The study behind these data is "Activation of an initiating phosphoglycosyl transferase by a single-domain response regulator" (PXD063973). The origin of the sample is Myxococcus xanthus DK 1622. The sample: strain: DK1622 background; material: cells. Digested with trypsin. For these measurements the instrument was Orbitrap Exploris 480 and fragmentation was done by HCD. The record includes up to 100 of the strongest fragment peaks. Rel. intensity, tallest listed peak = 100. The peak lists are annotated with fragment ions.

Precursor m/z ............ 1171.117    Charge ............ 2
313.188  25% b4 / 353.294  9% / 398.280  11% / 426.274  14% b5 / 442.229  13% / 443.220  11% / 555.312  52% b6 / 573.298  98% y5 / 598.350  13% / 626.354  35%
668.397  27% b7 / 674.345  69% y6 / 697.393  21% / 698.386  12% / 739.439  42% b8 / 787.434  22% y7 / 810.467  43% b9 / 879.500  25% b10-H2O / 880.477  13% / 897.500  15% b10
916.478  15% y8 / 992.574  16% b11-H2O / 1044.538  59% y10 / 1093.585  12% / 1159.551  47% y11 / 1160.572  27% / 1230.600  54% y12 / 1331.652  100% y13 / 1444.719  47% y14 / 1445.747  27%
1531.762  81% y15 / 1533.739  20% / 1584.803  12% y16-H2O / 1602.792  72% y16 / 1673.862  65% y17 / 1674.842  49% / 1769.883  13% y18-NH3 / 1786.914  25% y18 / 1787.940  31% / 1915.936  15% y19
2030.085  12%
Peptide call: ALGALELAASLTADGAEITPETAR (very high)
Molecular formula: C100H169N27O37; Intensity explained: 77%; Order taken from the database: A1-A4, G15-A16, P20-R24